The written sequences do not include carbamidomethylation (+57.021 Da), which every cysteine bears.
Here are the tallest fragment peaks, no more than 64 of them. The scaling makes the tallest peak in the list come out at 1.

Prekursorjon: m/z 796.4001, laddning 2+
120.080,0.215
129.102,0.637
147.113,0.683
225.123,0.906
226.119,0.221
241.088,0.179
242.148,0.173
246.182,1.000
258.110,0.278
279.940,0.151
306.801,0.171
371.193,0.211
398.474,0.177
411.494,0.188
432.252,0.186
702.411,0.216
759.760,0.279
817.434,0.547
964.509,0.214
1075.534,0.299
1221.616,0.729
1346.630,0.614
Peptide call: [+42.0106]-SLQEQFDKAAADVK
Est. probability: 99%
Molecular formula: C69H110N18O25; From protein: Acyl-CoA-binding protein homolog (LOC113504646, A0A7E5WQ46); Species: Trichoplusia ni; Observed mass: 1590.786 Da; Residues the ladder does not order: S1-Q3, E4-Q5, K8-A10, A11-D12
Peak annotations:
- imm. F, 120.080
- y1-H2O, 129.102
- y1, 147.113
- b2-H2O, 225.123
- LQ internal, 242.148
- y2, 246.182
- QE internal, 258.110
- b3, 371.193
- y4, 432.252
- y7, 702.411
- y8, 817.434
- y9, 964.509
- y10-NH3, 1075.534
- y11, 1221.616
- b12, 1346.630

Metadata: Species in the dataset: Spodoptera frugiperda and Trichoplusia ni. The sample: strain: High Five; material: cells; extract: tryptic peptides, high pH reversed-phase prefractionated; method: MaxQuant Andromeda peak list, HCD FTMS. The proteins had been digested by trypsin. Where isotope peaks gave a fragment's charge, it was converted to its singly charged m/z.